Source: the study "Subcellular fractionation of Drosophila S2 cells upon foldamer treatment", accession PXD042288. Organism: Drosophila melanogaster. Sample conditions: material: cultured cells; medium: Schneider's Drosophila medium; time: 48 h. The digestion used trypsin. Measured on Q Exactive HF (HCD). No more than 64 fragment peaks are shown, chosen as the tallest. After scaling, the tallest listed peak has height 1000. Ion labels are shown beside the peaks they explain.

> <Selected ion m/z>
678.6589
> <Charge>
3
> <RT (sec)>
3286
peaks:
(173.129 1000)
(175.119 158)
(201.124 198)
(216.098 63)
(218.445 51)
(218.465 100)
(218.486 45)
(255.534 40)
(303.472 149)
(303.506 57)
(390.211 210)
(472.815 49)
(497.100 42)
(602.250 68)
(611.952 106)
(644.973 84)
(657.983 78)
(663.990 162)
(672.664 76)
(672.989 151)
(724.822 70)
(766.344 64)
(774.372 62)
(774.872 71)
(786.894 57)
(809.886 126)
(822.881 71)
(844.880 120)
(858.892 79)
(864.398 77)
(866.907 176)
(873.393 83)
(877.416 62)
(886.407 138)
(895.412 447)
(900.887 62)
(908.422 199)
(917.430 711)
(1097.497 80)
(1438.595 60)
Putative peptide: no reliable match
Neutral mass: 2032.955 Da